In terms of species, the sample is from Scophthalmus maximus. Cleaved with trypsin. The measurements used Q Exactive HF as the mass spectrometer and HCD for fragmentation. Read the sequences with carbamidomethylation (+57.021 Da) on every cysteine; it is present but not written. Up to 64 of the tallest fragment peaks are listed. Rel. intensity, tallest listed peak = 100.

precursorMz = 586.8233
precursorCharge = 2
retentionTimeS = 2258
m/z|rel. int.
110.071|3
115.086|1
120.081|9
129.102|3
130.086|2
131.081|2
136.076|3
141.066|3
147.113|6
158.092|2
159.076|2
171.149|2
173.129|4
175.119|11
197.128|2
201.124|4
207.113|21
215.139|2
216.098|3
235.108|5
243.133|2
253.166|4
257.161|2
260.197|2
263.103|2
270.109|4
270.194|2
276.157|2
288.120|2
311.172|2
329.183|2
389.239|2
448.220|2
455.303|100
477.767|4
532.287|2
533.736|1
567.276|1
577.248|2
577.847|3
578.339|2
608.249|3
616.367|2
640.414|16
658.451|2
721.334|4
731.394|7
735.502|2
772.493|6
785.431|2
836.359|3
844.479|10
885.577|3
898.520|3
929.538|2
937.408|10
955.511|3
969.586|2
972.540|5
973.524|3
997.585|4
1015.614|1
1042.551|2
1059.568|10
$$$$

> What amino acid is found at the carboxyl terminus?
Lysine [K].

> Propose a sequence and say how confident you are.
ISQLDNILEK 0.90

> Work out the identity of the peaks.
y1-H2O 129.102, y1-NH3 130.086, y1 147.113, a2 173.129, b2 201.124, y2 276.157, b3-H2O 311.172, b3 329.183, y3 389.239, y8-H2O++ 477.767, y5 616.367, y6 731.394, y7 844.479, y8-NH3 955.511, y8 972.540, y9-NH3 1042.551, y9 1059.568

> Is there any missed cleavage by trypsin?
None were missed.